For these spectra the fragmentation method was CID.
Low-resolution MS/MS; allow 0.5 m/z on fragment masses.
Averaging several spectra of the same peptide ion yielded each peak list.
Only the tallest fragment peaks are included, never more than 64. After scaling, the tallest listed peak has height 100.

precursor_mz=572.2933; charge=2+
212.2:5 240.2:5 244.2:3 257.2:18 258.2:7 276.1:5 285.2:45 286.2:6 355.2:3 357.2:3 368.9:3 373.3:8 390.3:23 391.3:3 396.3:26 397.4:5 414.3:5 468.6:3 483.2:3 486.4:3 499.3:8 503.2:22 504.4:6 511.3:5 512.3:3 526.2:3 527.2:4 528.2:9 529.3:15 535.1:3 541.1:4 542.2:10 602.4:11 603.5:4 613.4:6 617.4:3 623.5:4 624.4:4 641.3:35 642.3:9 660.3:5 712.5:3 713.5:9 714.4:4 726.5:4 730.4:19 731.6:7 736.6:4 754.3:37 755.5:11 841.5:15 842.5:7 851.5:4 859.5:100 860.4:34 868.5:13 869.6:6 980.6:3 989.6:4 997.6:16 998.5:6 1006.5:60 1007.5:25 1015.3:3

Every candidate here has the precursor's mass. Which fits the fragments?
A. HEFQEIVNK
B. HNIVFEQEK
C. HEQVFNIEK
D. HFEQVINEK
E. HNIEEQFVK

Which one? D, HFEQVINEK.

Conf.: near certain
Assigned peaks: 257.2 a2, 276.1 y2, 285.2 b2, 390.3 y3, 391.3 y3 isotope, 396.3 b3-H2O, 397.4 b3-H2O isotope, 414.3 b3, 503.2 y4, 504.4 y4 isotope, 542.2 b4, 602.4 y5, 603.5 y5 isotope, 641.3 b5, 642.3 b5 isotope, 712.5 y6-H2O, 713.5 y6-NH3, 714.4 y6-NH3 isotope, 730.4 y6, 731.6 y6 isotope, 754.3 b6, 841.5 y7-H2O, 851.5 b7-NH3, 859.5 y7, 860.4 y7 isotope, 868.5 b7, 869.6 b7 isotope, 989.6 y8-NH3, 997.6 b8, 998.5 b8 isotope, 1006.5 y8, 1007.5 y8 isotope